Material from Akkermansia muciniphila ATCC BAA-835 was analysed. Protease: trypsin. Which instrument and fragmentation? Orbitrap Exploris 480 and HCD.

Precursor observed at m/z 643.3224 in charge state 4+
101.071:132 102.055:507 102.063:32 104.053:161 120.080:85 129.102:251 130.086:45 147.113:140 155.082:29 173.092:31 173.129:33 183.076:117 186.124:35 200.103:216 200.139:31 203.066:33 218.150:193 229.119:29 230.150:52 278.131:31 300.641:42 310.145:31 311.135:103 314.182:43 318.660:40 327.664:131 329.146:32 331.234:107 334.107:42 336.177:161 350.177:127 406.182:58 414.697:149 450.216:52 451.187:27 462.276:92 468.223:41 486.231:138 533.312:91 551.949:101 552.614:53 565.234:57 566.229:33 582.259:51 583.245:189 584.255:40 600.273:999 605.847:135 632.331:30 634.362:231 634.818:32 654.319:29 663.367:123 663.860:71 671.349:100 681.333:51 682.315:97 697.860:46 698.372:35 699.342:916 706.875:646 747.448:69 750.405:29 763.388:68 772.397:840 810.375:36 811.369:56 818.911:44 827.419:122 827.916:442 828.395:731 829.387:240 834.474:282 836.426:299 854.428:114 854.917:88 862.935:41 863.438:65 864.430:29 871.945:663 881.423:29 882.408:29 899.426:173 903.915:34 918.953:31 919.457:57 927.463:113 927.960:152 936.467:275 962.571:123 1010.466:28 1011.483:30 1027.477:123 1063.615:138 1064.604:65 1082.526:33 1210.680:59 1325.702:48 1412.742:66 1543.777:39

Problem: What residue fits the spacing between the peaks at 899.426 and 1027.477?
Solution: The difference is 128.051, which corresponds to glutamine (Q), residue mass 128.059.

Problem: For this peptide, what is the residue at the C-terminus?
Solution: Lysine, i.e. K.

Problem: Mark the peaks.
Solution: {"y1 +K": 147.113, "y2 +A": 218.150, "y3 +L": 331.234, "y4 +M": 462.276, "y5 +A": 533.312, "y6 +T": 634.362, "y7 +L": 747.448, "y8 +S": 834.474, "y9 +K": 962.571, "y10 +T": 1063.615, "y11 +F": 1210.680, "y11^2+": 605.847, "y12 +D": 1325.702, "y12^2+": 663.367, "y13 +S": 1412.742, "y13^2+": 706.875, "y14 +M": 1543.777, "y14^2+": 772.397, "y15^2+ +Q": 836.426, "y16^2+ +A": 871.945, "y17^2+ +E": 936.467, "b2 +KG": 186.124, "b3 +Q": 314.182, "b5 +GD": 486.231, "b6 +N": 600.273, "b6^2+": 300.641, "b7 +V": 699.342, "b7^2+": 350.177, "b8 +E": 828.395, "b8^2+": 414.697, "b9 +A": 899.426, "b9^2+": 450.216, "b10 +Q": 1027.477, "y1-H2O": 129.102, "y1-NH3": 130.086, "y2-H2O": 200.139, "y13-NH3^2+": 698.372, "y14-H2O^2+": 763.388, "y15-H2O^2+": 827.419, "y15-NH3^2+": 827.916, "y16-H2O^2+": 862.935, "y16-NH3^2+": 863.438, "y17-H2O^2+": 927.463, "y17-NH3^2+": 927.960, "b5-H2O": 468.223, "b6-H2O": 582.259, "b6-NH3": 583.245, "b7-H2O": 681.333, "b7-NH3": 682.315, "b8-H2O": 810.375, "b8-NH3": 811.369, "b8-NH3^2+": 406.182, "b9-H2O": 881.423, "b10-NH3": 1010.466, "a7": 671.349, "int. TA-H2O": 155.082, "int. TA": 173.092, "int. AQ": 200.103, "int. SD": 203.066, "int. VE": 229.119, "int. TK": 230.150, "int. DNV": 329.146, "int. MSD": 334.107, "Imm-Q": 101.071, "Imm-E": 102.055, "Imm-M": 104.053, "Imm-F": 120.080}

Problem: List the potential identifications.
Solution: KGQGDNVEAQMSDFTKSLTAMLAK (confident, 99%)

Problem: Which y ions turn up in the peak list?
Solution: y1, y2, y3, y4, y5, y6, y7, y8, y9, y10, y11, y12, y13, y14, y15, y16 and y17.